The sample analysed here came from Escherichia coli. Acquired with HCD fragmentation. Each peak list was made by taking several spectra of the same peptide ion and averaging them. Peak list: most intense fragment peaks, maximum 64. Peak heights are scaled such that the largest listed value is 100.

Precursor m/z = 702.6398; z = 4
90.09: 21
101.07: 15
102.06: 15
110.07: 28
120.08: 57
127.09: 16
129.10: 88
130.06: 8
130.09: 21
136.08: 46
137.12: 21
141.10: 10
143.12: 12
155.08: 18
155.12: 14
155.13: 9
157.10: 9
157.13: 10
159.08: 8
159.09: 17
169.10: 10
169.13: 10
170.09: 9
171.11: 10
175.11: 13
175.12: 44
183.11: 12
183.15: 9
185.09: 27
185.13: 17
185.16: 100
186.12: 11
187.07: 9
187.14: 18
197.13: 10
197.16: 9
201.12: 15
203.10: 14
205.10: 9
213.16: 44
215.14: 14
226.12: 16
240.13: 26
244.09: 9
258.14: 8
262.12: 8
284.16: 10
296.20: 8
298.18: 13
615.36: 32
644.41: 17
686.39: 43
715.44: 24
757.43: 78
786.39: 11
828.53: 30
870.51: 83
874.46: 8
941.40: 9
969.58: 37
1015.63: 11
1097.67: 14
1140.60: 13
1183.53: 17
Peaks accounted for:
175.12 → y(1)
615.36 → y(6)
686.39 → y(7)
757.43 → y(8)
870.51 → y(9)
969.58 → y(10)
1097.67 → y(11)
1140.60 → y(22)²⁺
213.16 → b(2)
296.20 → b(3)-H2O
185.16 → a(2)
226.12 → GPA internal
102.06 → imm(E)
First choice: IVTTLGPATDRDNNLEKVIAAGANVVR 0.90
Elemental formula: C120H207N37O40; Monoisotopic mass: 2806.5301 Da; Cleavages seen: 9 of 26; Source protein: Pyruvate kinase II (pykA, P21599); Protein's organism: Escherichia coli; Order not shown by the fragments: I1-V2, T3-L5, G6-E16, G22-V26